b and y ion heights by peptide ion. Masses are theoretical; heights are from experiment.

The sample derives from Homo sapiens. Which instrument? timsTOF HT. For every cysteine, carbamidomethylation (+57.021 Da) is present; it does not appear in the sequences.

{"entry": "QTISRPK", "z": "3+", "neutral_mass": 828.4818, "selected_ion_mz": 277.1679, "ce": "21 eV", "ions": [[244.153, 34, "y4(2+)"], [244.166, 25, "y2"], [342.195, 12, "b6(2+)"], [400.267, 29, "y3"], [487.299, 100, "y4"], [600.383, 20, "y5"], [683.383, 25, "b6"]]}

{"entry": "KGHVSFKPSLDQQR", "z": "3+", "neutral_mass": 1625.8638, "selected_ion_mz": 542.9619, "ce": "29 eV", "ions": [[323.183, 100, "b3"], [422.220, 27, "y7(2+)"], [422.251, 87, "b4"], [431.236, 48, "y3"], [441.253, 45, "b8(2+)"], [486.267, 72, "y8(2+)"], [509.283, 54, "b5"], [546.263, 59, "y4"], [598.825, 59, "b11(2+)"], [603.317, 46, "y10(2+)"], [652.852, 73, "y11(2+)"], [656.352, 41, "b6"], [659.347, 45, "y5"], [721.381, 51, "y12(2+)"], [746.379, 57, "y6"], [749.892, 54, "y13(2+)"], [784.446, 36, "b7"], [843.432, 80, "y7"], [971.527, 24, "y8"], [1205.627, 27, "y10"]]}

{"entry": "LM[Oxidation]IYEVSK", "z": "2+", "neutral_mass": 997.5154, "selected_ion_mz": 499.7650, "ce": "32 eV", "ions": [[234.145, 31, "y2"], [261.127, 24, "b2"], [333.213, 50, "y3"], [374.211, 9, "b3"], [462.256, 35, "y4"], [537.274, 14, "b4"], [625.319, 100, "y5"], [666.317, 20, "b5"], [738.403, 96, "y6"], [765.385, 4, "b6"], [885.439, 12, "y7"]]}

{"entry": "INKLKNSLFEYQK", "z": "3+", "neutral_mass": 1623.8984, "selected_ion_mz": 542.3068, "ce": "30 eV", "ions": [[356.229, 24, "b3"], [399.745, 55, "b7(2+)"], [438.235, 22, "y3"], [469.313, 39, "b4"], [529.821, 91, "b9(2+)"], [567.277, 40, "y4"], [578.803, 47, "y9(2+)"], [597.408, 33, "b5"], [635.346, 100, "y10(2+)"], [675.874, 37, "b11(2+)"], [699.393, 47, "y11(2+)"], [711.451, 24, "b6"], [714.346, 47, "y5"], [756.414, 53, "y12(2+)"], [798.483, 42, "b7"], [827.430, 47, "y6"], [911.567, 48, "b8"], [914.462, 18, "y7"], [1028.505, 29, "y8"], [1156.600, 26, "y9"]]}

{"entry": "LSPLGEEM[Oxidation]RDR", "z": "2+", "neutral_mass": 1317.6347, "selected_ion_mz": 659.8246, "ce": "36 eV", "ions": [[290.146, 50, "y2"], [298.176, 31, "b3"], [411.260, 44, "b4"], [446.247, 47, "y3"], [468.282, 57, "b5"], [593.282, 52, "y4"], [597.324, 44, "b6"], [722.325, 47, "y5"], [726.367, 70, "b7"], [851.368, 27, "y6"], [908.389, 34, "y7"], [1021.473, 60, "y8"], [1029.503, 35, "b9"], [1118.526, 32, "y9"], [1144.530, 100, "b10"]]}

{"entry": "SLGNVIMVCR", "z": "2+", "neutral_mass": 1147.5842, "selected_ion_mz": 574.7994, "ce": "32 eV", "ions": [[258.145, 74, "b3"], [335.150, 76, "y2"], [434.218, 81, "y3"], [471.256, 95, "b5"], [565.258, 100, "y4"], [678.343, 43, "y5"], [777.411, 92, "y6"], [891.454, 39, "y7"], [948.475, 67, "y8"]]}